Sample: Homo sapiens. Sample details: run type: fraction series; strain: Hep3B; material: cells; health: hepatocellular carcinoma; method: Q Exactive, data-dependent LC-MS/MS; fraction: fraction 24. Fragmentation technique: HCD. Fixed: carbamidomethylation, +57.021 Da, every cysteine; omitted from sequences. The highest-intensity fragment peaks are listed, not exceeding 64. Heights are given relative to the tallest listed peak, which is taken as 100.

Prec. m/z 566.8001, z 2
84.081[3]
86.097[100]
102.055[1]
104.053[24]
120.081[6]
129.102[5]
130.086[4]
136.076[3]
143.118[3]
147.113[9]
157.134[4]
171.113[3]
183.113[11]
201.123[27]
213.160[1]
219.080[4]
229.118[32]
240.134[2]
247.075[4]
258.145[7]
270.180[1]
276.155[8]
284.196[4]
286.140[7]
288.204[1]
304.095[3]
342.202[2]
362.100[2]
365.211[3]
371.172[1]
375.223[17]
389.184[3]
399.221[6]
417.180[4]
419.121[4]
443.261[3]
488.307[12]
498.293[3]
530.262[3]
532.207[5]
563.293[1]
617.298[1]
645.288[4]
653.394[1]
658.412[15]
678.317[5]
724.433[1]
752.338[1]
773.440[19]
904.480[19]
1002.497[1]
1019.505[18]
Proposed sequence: LDMDGIIVEK
Match confidence: almost certain
Modified residues: none; Formula: C49H85N11O17S; Error: +1.0 ppm; Protein: Eukaryotic translation initiation factor 3 subunit A (EIF3A, Q14152); Location: 342-351; Precursor neutral mass: 1131.586 Da; Stretches of unproven order: none
Fragment matches:
ion	m/z
K-NH3 immonium	84.08
L/I immonium	86.10
E immonium	102.06
M immonium	104.05
y1-H2O	129.10
y1-NH3	130.09
internal GI-CO	143.12
y1	147.11
internal GI	171.11
a2	201.12
internal IV	213.16
internal DM-CO	219.08
b2	229.12
internal DM	247.08
y2-H2O	258.15
y2	276.16
internal GII	284.20
internal DGI	286.14
internal MDG	304.10
internal IVE	342.20
internal DMD	362.10
y3	375.22
internal DGII	399.22
internal MDGI	417.18
internal DMDG	419.12
y4	488.31
b5	532.21
a6	617.30
b6	645.29
y6	658.41
y7	773.44
y8	904.48
y9	1019.51